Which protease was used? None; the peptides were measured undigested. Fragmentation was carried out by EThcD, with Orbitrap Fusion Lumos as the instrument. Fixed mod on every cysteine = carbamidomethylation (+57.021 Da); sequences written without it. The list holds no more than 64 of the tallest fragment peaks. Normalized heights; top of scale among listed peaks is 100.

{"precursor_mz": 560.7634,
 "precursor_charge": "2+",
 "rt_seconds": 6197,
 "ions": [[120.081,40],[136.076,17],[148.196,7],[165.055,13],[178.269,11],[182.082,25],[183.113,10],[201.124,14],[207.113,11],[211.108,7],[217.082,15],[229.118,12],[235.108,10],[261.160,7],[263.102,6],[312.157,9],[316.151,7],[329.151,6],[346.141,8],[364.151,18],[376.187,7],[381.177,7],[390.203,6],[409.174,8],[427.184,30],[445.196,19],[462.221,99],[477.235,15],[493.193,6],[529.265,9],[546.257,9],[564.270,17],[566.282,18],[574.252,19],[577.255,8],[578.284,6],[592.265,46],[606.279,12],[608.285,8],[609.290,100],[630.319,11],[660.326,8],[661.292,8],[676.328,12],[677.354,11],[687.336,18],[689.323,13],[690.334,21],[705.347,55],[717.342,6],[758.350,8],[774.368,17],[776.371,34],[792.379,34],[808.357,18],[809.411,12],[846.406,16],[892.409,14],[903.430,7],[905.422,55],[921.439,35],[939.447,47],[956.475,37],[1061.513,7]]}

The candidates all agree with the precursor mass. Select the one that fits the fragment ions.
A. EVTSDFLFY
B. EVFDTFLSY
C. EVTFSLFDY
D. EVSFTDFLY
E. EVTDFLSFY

Candidate E. Totals of matched b, y, c and z ions: 8 for A, 10 for B, 8 for C, 7 for D and 16 for E.

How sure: 99%
Identified fragments: 182.08 (y(1)), 329.15 (y(2)), 529.27 (y(4)), 676.33 (y(5)), 892.41 (y(7)), 660.33 (z(5)), 229.12 (b(2)), 445.20 (b(4)), 592.27 (b(5)), 705.35 (b(6)), 792.38 (b(7)), 939.45 (b(8)), 462.22 (c(4)), 609.29 (c(5)), 809.41 (c(7)), 956.48 (c(8)), 211.11 (b(2)-18), 312.16 (b(3)-18), 427.18 (b(4)-18), 574.25 (b(5)-18), 687.34 (b(6)-18), 774.37 (b(7)-18), 921.44 (b(8)-18), 608.29 (c(5)-1), 201.12 (a(2)), 564.27 (a(5)), 677.35 (a(6)), 207.11 (internal SF-28), 217.08 (internal TD), 235.11 (internal SF), 261.16 (internal FL), 263.10 (internal DF), 316.15 (internal VTD), 346.14 (internal TDF-18), 364.15 (internal TDF), 376.19 (internal DFL), 477.24 (internal TDFL), 120.08 (F immonium), 136.08 (Y immonium)